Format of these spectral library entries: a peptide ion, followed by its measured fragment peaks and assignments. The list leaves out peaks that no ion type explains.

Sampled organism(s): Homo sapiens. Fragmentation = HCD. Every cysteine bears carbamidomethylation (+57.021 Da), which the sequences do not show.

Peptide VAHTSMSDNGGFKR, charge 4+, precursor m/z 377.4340
110.072(52) imm(H)
120.081(32) imm(F)
143.118(45) a2
171.113(43) b2
175.072(7) internal SD-CO
175.119(97) y1
181.108(17) internal AH-CO
203.066(14) internal SD
209.104(100) internal AH
239.114(7) internal HT
254.155(7) y4++
282.666(45) y5++
292.140(13) internal AHT-H2O
303.213(22) y2
308.172(13) b3
310.150(7) internal AHT
331.174(33) y6-NH3++
339.688(50) y6++
388.688(12) y7-NH3++
397.202(22) y7++
432.203(11) y8-NH3++
440.717(59) y8++
450.284(15) y3
478.240(21) b5-H2O
507.306(31) y4
549.755(12) y10++
564.327(74) y5
661.345(24) y6-NH3
678.365(41) y6
793.398(7) y7
863.403(7) y8-NH3
864.408(7) y8-NH3 isotope
880.424(24) y8
How sure: very high